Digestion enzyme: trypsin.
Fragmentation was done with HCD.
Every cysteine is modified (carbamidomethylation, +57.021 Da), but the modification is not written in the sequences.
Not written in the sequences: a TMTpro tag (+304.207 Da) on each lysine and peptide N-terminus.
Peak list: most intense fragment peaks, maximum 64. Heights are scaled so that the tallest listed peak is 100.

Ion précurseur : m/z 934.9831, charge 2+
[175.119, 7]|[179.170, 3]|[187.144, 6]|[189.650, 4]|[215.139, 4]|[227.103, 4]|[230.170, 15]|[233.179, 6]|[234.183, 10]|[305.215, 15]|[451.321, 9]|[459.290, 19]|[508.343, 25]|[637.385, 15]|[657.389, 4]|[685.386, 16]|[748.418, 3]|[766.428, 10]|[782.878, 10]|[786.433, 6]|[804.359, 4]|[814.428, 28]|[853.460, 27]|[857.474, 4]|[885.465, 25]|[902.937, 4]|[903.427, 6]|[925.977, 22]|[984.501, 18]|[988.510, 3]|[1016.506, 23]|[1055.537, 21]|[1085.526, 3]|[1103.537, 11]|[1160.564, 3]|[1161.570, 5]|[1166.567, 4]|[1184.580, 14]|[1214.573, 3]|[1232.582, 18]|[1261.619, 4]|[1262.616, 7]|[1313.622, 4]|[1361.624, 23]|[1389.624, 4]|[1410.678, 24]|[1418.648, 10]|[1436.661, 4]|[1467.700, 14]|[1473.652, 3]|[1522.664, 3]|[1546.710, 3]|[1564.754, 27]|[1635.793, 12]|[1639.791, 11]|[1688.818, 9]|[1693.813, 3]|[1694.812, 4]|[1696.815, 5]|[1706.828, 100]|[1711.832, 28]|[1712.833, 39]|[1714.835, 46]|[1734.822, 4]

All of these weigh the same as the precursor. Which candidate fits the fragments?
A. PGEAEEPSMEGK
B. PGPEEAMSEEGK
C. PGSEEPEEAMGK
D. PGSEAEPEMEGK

Option B: PGPEEAMSEEGK. In terms of matched b and y ions, the counts are 9 for A, 20 for B, 7 for C and 9 for D.

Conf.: very high, 99%
Labelled peaks: 227.103 is int. PE | 305.215 is tag ion | 451.321 is y1 | 459.290 is b2 | 508.343 is y2 | 637.385 is y3 | 657.389 is a4 | 685.386 is b4 | 748.418 is y4-H2O | 766.428 is y4 | 786.433 is a5 | 814.428 is b5 | 853.460 is y5 | 857.474 is a6 | 885.465 is b6 | 925.977 is p-H2O++ | 984.501 is y6 | 988.510 is a7 | 1016.506 is b7 | 1055.537 is y7 | 1085.526 is b8-H2O | 1103.537 is b8 | 1166.567 is y8-H2O | 1184.580 is y8 | 1214.573 is b9-H2O | 1232.582 is b9 | 1313.622 is y9 | 1361.624 is b10 | 1410.678 is y10 | 1418.648 is b11 | 1467.700 is y11